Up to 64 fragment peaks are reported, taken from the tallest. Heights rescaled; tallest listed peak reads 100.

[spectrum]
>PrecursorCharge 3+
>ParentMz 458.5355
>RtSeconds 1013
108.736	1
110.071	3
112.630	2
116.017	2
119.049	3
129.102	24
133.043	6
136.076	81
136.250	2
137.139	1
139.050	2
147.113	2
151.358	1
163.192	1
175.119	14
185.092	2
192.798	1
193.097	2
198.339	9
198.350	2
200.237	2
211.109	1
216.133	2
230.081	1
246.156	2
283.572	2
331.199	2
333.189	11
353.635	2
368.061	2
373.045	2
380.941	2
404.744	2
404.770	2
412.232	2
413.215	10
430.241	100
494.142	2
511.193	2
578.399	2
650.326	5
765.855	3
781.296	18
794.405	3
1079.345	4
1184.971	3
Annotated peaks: 133.04 is imm(C(cam)) | 136.08 is imm(Y) | 175.12 is y1 | 185.09 is int(PS) | 246.16 is y2 | 333.19 is y3 | 353.64 is b6-18^2+ | 412.23 is y4-18 | 413.22 is y4-17 | 430.24 is y4 | 650.33 is y6 | 781.30 is b7
Top hit: KTC(cam)SSC(cam)GYPSAR
Match confidence: very high, 99%
Also possible: none found
Chemical formula: C54H88N18O20S2
Theoretical neutral mass: 1372.5864 Da
Error: -1.2 ppm
Intensity explained: 72%
Protein match: Large ribosomal subunit protein eL37 (RPL37, O44125)
Residues: 32-43
Residues whose order the peaks leave open: K1-C6

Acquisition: The analysed material came from Schistosoma mansoni. Digestion: trypsin.